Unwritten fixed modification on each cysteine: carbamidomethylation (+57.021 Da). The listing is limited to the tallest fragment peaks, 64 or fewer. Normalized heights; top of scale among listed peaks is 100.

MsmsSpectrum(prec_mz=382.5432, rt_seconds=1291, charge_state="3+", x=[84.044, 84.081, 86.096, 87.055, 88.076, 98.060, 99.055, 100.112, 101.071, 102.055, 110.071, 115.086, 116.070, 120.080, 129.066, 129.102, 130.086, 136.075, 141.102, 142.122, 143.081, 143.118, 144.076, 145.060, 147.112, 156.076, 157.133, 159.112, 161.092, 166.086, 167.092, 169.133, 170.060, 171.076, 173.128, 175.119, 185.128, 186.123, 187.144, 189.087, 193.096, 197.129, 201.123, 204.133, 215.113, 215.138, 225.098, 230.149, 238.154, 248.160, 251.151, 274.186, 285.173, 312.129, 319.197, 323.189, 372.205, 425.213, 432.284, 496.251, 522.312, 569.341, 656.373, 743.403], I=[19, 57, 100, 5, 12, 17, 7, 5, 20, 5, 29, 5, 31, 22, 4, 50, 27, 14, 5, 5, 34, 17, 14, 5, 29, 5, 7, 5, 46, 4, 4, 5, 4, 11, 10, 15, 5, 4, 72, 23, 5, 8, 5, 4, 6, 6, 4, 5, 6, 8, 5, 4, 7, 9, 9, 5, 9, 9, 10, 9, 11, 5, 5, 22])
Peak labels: 147.112 -> y1; 248.160 -> y2; 319.197 -> y3; 432.284 -> y4; 569.341 -> y5; 285.173 -> y5^2+; 656.373 -> y6; 743.403 -> y7; 372.205 -> y7^2+; 189.087 -> b2; 129.102 -> y1-H2O; 130.086 -> y1-NH3; 230.149 -> y2-H2O; 116.070 -> y2-NH3^2+; 171.076 -> b2-H2O; 161.092 -> a2; 157.133 -> internal-LA-CO; 173.128 -> internal-IS-CO; 185.128 -> internal-LA; 187.144 -> internal-TI-CO; 197.129 -> internal-TI-H2O; 201.123 -> internal-IS; 215.138 -> internal-TI; 225.098 -> internal-SH; 251.151 -> internal-HL; 312.129 -> internal-SSH; 425.213 -> internal-ISSH; 84.081 -> immonium K-NH3; 86.096 -> immonium L/I; 110.071 -> immonium H
Possible peptides:
- TSTISSHLATK	99%
Precursor mass error: -0.9 ppm
Backbone bonds with an ion: 8 of 10
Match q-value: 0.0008
Neutral mass: 1144.608 Da
Residues the ladder does not order: T1-S2, T3-I4

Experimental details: Cleavage enzyme: trypsin. Tandem mass spectra were obtained by HCD.